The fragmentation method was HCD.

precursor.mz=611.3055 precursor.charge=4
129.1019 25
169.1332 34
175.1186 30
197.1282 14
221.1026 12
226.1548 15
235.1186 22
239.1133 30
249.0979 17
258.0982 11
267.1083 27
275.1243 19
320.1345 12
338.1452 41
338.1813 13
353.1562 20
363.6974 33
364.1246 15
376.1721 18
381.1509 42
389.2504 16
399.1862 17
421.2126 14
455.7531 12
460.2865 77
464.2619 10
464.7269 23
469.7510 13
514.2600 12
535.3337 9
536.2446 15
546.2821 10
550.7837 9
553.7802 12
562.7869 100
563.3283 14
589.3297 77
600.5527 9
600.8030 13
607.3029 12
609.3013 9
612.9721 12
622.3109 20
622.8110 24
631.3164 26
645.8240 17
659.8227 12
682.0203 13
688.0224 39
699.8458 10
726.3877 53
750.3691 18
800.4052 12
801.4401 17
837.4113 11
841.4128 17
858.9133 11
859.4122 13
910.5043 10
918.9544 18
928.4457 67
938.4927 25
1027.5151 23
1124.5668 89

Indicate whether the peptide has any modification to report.
Yes (carbamylation on the N-terminus).

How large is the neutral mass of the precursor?
2441.193 Da, where the mass equals 4 times (m/z − 1.00728).

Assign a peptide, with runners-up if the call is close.
[Carbamyl]-AEHPKTHVTHHPVSDHEATLR
Confidence: very high

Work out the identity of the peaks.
{"y1+ +R": 175.1186, "y3+ +TL": 389.2504, "y4+ +A": 460.2865, "y5+ +E": 589.3297, "y6+ +H": 726.3877, "y6++": 363.6974, "y7+ +D": 841.4128, "y7++": 421.2126, "y8+ +S": 928.4457, "y8++": 464.7269, "y9+ +V": 1027.5151, "y9++": 514.2600, "y10+ +P": 1124.5668, "y10++": 562.7869, "y11++ +H": 631.3164, "y12++ +H": 699.8458, "y13++ +T": 750.3691, "y16++ +THV": 918.9544, "y16+++": 612.9721, "y18+++ +PK": 688.0224, "b3+ +[Carbamyl]-AEH": 381.1509, "b11++": 659.8227, "b15++": 858.9133, "y10-H2O++": 553.7802, "y11-H2O++": 622.3109, "a3+": 353.1562, "int PV-CO": 169.1332, "int PV": 197.1282, "int TH-H2O": 221.1026, "int PK": 226.1548, "int HP": 235.1186, "int TH": 239.1133, "int EH-H2O": 249.0979, "int EH": 267.1083, "int HH": 275.1243, "int HEA-H2O": 320.1345, "int HEA": 338.1452, "int THV": 338.1813, "int THH": 376.1721, "int PVSD": 399.1862, "int HPKT": 464.2619, "int PVSDH": 536.2446, "int PKTHV": 563.3283, "y11-H2O++ isotope": 622.8110, "b15++ isotope": 859.4122}

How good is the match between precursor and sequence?
Calculation gives m/z 611.3060, hence an error of -0.8 ppm.